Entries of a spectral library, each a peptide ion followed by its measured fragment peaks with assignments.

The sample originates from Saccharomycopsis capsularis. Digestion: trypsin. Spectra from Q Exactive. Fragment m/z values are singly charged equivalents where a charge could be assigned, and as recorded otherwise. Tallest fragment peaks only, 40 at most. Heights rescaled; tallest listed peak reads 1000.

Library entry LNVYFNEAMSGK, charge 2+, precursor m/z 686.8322
119.049 ... 160
120.081 ... 214 = imm. F
129.102 ... 118 = y1-H2O
130.086 ... 74 = y1-NH3
136.075 ... 328 = imm. Y
141.102 ... 57
143.118 ... 154
147.112 ... 99 = y1
157.133 ... 185
171.113 ... 109
175.119 ... 55
183.112 ... 214
185.092 ... 51
185.128 ... 341
186.123 ... 146 = y2-H2O
200.139 ... 164 = a2
204.134 ... 72 = y2
211.107 ... 214 = b2-NH3
228.134 ... 1000 = b2
244.093 ... 69 = internal-NE
282.180 ... 120
285.155 ... 175
288.203 ... 88
291.165 ... 177 = y3
298.173 ... 94
315.129 ... 76 = internal-NEA
327.201 ... 128 = b3
422.205 ... 88 = y4
445.241 ... 73
493.240 ... 97 = y5
622.282 ... 58 = y6
713.861 ... 78
736.326 ... 130 = y7
762.390 ... 251
867.468 ... 84
883.393 ... 301 = y8
974.504 ... 60
1046.461 ... 125 = y9
1145.523 ... 59 = y10
1211.637 ... 66
Chance of being right: 99%

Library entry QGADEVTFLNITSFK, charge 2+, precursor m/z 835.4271
101.071 ... 194 = a1
110.071 ... 338
120.080 ... 824 = imm. F
129.102 ... 592 = y1-H2O
130.086 ... 247 = y1-NH3
136.075 ... 375
147.112 ... 555 = y1
155.081 ... 345
159.091 ... 310
169.133 ... 470
183.112 ... 186
183.148 ... 208
186.087 ... 214 = b2
197.127 ... 514
199.180 ... 642
201.123 ... 230
211.143 ... 193
227.175 ... 266
228.133 ... 179
240.097 ... 276 = b3-NH3
244.091 ... 277 = internal-GAD
245.075 ... 457
257.124 ... 209 = b3
268.165 ... 360
305.185 ... 214
354.138 ... 227 = b4-H2O
355.122 ... 477 = b4-NH3
381.213 ... 180 = y3
466.153 ... 179
482.258 ... 344 = y4
484.165 ... 258 = b5-NH3
709.383 ... 269 = y6
725.452 ... 1000
822.470 ... 252 = y7
873.516 ... 298
969.540 ... 199 = y8
972.579 ... 214
1070.580 ... 623 = y9
1129.651 ... 347
1651.824 ... 413
Chance of being right: 99%